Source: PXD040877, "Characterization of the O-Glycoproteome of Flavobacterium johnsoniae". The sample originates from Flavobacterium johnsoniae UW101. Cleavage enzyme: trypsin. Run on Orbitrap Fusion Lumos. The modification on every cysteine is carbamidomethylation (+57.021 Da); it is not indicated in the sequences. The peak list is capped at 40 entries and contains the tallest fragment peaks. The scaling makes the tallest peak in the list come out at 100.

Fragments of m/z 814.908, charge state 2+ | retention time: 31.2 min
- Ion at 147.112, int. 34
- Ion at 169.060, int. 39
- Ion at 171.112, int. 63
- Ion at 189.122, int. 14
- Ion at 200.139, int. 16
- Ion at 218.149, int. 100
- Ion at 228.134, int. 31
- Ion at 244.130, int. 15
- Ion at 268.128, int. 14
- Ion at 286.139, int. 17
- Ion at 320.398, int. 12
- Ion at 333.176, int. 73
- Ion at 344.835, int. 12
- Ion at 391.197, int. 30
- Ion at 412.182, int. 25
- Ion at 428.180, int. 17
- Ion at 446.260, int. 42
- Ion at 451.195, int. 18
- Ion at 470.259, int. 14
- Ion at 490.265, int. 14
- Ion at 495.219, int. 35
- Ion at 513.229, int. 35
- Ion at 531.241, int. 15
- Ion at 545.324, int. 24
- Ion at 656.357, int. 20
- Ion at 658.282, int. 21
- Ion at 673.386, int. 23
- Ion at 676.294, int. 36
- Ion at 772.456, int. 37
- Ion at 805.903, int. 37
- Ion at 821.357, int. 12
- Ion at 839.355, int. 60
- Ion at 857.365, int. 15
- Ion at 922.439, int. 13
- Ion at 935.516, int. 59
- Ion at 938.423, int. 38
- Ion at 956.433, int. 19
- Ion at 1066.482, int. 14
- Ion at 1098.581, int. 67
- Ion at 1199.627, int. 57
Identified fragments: 147.112 -> y1+; 169.060 -> b2-H2O+; 200.139 -> y2-H2O+; 218.149 -> y2+; 228.134 -> int VQ; 244.130 -> int DK; 333.176 -> y3+; 391.197 -> int YVQ; 412.182 -> b4-H2O+; 428.180 -> int TYY; 446.260 -> y4+; 490.265 -> int YVQV; 513.229 -> b5-H2O+; 531.241 -> b5+; 545.324 -> y5+; 656.357 -> y6-NH3+; 673.386 -> y6+; 676.294 -> b6-H2O+; 772.456 -> y7+; 805.903 -> prec-H2O++; 839.355 -> b7-H2O+; 857.365 -> b7+; 935.516 -> y8+; 938.423 -> b8-H2O+; 956.433 -> b8+; 1066.482 -> b9-H2O+; 1098.581 -> y9+; 1199.627 -> y10+
Peptide call: [Acetyl]-SGDKTYYVQVIDAK (0.90)
PTMs: acetylation on the N-terminus
Chemical formula: C73H113N17O25
Calculated monoisotopic mass: 1627.8094 Da
Cleavages seen: 10 of 13
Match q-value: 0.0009
Protein: Chromosome partitioning protein ParA (Fjoh_4571, A5FB50)
Neutral mass: 1627.801 Da
Order not fixed by the main ion series: S1-K4